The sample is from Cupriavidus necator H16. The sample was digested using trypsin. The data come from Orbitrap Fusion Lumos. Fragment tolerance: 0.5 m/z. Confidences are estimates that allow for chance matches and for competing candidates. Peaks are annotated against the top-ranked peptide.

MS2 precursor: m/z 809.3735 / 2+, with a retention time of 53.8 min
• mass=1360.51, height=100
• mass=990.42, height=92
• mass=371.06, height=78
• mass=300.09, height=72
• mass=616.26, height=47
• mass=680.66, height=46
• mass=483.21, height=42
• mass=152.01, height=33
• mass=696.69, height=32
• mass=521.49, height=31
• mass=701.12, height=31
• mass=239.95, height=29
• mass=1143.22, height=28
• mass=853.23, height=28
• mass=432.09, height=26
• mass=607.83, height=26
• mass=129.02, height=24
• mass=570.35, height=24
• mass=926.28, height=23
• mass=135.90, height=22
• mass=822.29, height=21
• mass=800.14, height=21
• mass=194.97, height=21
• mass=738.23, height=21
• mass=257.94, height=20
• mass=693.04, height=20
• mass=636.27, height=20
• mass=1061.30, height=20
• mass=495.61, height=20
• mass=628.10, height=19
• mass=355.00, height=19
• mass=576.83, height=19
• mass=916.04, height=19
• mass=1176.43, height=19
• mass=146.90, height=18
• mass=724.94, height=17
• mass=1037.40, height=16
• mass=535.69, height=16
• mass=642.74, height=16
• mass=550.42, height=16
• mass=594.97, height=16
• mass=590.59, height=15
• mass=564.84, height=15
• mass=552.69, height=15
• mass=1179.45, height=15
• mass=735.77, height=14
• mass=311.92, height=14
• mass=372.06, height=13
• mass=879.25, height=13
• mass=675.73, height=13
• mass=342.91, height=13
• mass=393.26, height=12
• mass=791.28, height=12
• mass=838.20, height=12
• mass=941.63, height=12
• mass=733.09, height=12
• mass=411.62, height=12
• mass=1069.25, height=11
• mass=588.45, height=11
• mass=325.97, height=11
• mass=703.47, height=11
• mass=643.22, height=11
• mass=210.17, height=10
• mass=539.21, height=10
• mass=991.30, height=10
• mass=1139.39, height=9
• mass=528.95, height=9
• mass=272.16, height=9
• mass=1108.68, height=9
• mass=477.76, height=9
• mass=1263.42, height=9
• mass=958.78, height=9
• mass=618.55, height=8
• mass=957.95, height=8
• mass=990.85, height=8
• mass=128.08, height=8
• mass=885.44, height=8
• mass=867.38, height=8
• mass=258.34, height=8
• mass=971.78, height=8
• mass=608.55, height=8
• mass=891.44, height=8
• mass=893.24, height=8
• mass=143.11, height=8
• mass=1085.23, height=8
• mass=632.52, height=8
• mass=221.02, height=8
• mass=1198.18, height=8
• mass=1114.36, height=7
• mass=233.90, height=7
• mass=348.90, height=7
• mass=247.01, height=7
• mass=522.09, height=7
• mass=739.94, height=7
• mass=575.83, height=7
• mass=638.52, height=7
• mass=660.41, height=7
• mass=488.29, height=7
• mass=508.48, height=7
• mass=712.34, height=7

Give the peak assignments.
Imm-Y 135.90
b2-H2O 239.95
b2 257.94
b3 355.00
y8++ 411.62
y10++ 495.61
b5-H2O 539.21
b6 628.10
y13++ 632.52
y6 636.27
y14++ 680.66
precursor-H2O++ 800.14
y8 822.29
b9 867.38
y9 893.24
y10 990.42
y11 1061.30
y12 1176.43
y13 1263.42
y14 1360.51

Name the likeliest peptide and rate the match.
EQPSDAPAADKPSAAY
Estimated confidence: confident, 99%
Also possible: -